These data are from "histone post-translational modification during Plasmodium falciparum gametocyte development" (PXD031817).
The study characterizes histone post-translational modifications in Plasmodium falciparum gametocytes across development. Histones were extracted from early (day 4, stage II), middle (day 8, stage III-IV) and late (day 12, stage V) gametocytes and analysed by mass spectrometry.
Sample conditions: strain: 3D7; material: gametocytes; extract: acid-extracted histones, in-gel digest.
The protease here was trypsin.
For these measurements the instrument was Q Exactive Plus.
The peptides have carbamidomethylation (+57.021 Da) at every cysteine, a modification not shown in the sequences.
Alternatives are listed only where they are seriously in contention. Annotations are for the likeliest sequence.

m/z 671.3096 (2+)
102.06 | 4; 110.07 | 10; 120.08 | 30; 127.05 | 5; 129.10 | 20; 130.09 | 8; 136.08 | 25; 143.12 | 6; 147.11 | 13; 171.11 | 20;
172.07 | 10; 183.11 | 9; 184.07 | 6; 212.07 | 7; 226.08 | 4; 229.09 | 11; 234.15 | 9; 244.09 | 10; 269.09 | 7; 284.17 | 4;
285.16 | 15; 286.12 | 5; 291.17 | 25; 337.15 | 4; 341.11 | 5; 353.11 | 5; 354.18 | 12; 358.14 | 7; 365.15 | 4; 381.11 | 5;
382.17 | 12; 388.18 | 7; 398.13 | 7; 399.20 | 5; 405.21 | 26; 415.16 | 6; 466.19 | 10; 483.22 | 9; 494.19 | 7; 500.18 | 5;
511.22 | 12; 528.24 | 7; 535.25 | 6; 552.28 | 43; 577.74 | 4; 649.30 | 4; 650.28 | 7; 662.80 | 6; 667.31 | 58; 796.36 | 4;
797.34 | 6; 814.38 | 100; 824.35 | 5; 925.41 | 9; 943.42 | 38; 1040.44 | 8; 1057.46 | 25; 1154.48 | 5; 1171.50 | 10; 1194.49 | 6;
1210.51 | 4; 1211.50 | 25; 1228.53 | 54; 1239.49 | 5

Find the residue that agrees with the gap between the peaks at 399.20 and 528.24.
Gap 129.04: glutamate (E), residue mass 129.04.

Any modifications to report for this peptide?
No reportable modification.

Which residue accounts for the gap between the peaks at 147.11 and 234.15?
Gap 87.04: serine (S), residue mass 87.03.

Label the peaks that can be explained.
Imm-E	102.06
Imm-F	120.08
y1-H2O	129.10
y1-NH3	130.09
a2	143.12
y1	147.11
b2	171.11
int. GN	172.07
int. NE-H2O	226.08
int. NN	229.09
y2	234.15
int. NE	244.09
b3	285.16
int. GNN	286.12
y3	291.17
int. NNE	358.14
b4-NH3	382.17
y4-NH3	388.18
b4	399.20
y4	405.21
int. GNNE	415.16
b5-NH3	511.22
b5	528.24
y5-NH3	535.25
y5	552.28
y10-NH3++	577.74
y6-H2O	649.30
y6-NH3	650.28
prec-NH3++	662.80
y6	667.31
y7-H2O	796.36
y7-NH3	797.34
y7	814.38
y8-H2O	925.41
y8	943.42
y9-NH3	1040.44
y9	1057.46
y10-NH3	1154.48
y10	1171.50
y11-H2O	1210.51
y11-NH3	1211.50
y11	1228.53

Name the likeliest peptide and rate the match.
IGNNEFDFNGSK
Confidence: very strong

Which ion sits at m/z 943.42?
The peak at m/z 943.42 comes from y8, that is, the last 8 residues (EFDFNGSK), charge 1+.

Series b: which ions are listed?
b2, b3, b4 and b5.